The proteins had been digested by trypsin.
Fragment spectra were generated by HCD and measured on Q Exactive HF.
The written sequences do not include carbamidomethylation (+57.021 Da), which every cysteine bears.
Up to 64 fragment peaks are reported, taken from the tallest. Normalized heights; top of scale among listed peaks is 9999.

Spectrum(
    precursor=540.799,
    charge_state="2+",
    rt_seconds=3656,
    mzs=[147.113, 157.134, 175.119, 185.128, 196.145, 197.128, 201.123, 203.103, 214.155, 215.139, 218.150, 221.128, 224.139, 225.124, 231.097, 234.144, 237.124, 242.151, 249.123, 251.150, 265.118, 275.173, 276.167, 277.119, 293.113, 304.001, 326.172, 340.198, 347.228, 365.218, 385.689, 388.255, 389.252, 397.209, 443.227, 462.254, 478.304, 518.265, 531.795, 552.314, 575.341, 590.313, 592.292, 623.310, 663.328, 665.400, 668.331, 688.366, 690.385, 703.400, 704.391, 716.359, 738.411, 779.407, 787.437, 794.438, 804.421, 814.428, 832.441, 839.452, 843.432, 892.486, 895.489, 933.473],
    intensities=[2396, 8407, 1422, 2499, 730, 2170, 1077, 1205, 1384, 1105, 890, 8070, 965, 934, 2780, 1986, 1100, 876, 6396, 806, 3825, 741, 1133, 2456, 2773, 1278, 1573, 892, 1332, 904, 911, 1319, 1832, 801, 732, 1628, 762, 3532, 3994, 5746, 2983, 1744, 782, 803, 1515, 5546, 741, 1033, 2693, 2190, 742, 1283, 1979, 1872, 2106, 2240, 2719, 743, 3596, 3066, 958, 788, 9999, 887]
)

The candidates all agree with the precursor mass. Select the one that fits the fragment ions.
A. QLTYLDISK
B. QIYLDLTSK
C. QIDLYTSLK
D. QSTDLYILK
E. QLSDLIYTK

It's A: QLTYLDISK. b and y ions matched: 8 for A, 4 for B, 4 for C, 1 for D and 3 for E.

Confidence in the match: 99%
Labelled peaks: y1 (147.113) | a2 (214.155) | b2-H2O (224.139) | b2-NH3 (225.124) | y2 (234.144) | b2 (242.151) | b3-NH3 (326.172) | y3 (347.228) | y4 (462.254) | prec-H2O++ (531.795) | y5 (575.341) | b6-H2O (716.359) | y6 (738.411) | y7 (839.452)
Probably mixed in: FENPDLFAK/2 at m/z 540.77, with y2 (218.150) | b2 (277.119) | y3 (365.218) | y4 (478.304) | y6 (690.385) | y7 (804.421) | y8 (933.473)